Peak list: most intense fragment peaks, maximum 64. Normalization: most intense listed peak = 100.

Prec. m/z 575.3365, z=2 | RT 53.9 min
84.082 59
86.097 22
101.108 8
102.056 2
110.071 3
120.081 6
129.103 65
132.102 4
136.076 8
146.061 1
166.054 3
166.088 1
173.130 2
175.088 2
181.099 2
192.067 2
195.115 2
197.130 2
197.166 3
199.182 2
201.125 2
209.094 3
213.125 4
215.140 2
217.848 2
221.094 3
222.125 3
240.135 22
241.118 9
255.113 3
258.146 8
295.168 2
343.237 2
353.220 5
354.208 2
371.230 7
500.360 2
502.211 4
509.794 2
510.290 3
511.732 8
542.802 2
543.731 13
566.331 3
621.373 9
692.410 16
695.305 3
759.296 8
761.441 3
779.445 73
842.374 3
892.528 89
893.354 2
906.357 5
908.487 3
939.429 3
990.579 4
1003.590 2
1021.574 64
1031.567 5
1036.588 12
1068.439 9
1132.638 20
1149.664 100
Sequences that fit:
1. KEISAGRIYI - confident, 99%
PTMs: none
Formula: C52H88N14O15
Monoisotopic mass: 1148.6554 Da
Intensity explained: 70%
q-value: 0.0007
Protein's organism: Homo sapiens
Observed mass: 1148.658 Da
Assigned peaks: 84.082 (imm. K-NH3), 86.097 (imm. L/I), 101.108 (a(1)), 102.056 (imm. E), 132.102 (y(1)), 136.076 (imm. Y), 173.130 (internal IS-CO), 201.125 (internal IS), 240.135 (b(2)-H2O), 241.118 (b(2)-NH3), 258.146 (b(2)), 295.168 (y(2)), 343.237 (a(3)), 353.220 (b(3)-H2O), 354.208 (b(3)-NH3), 371.230 (b(3)), 509.794 (b(9) 2+), 566.331 (prec-H2O 2+), 621.373 (y(5)), 692.410 (y(6)), 761.441 (y(7)-H2O), 779.445 (y(7)), 892.528 (y(8)), 1021.574 (y(9)), 1149.664 (prec)

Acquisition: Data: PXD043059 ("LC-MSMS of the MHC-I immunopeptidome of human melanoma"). The sample was prepared from Homo sapiens. Sample details: extract: MHC class I immunoprecipitated peptides. Peptides analyzed as is, no protease digest. Acquired on orbitrap.